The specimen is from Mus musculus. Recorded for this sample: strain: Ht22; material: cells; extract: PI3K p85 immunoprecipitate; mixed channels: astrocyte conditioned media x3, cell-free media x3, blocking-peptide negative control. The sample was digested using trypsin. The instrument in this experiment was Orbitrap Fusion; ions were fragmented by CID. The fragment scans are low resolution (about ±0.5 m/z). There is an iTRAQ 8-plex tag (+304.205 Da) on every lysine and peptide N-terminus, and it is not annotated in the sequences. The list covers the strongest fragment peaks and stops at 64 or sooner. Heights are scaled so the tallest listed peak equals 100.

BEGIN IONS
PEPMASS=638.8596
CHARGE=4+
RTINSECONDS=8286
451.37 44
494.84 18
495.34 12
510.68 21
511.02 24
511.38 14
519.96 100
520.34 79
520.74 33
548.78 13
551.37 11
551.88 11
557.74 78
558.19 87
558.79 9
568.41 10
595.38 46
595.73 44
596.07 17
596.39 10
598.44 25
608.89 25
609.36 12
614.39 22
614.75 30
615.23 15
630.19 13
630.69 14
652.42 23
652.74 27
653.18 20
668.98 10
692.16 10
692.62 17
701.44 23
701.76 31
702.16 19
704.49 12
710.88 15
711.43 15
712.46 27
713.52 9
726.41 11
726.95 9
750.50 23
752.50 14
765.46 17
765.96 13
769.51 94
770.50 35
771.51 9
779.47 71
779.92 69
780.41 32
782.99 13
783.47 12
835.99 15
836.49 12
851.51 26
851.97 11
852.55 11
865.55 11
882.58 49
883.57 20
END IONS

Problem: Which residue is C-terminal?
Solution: Lysine, written K.

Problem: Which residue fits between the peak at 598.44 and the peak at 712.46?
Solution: Spacing 114.02 -> asparagine (N), residue mass 114.04.

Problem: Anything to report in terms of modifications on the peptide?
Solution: No.

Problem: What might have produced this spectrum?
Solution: TGQLFHIDFGHILGNFK (very high, 99%)

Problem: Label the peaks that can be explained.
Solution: 769.51 [y(4)], 779.47 [b(11)++], 882.58 [y(5)], 595.38 [y(8)++], 451.37 [y(1)], 770.50 [y(4) isotope], 712.46 [y(3)], 851.51 [b(5) or y(12)++], 608.89 [b(8)++], 598.44 [y(2)], 883.57 [y(5) isotope], 710.88 [b(10)++], 835.99 [b(12)++], 752.50 [y(4)-NH3], 782.99 [y(11)++], 704.49 [b(4)], 865.55 [y(5)-NH3], 726.41 [y(10)++], 668.98 [y(9)++], 713.52 [y(3) isotope]

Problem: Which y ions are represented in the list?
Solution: y1, y2, y3, y4, y5, y8, y9, y10 and y11.

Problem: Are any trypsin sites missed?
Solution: It has none.

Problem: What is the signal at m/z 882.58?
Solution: m/z 882.58 = y(5); the last 5 residues (LGNFK), charge 1+.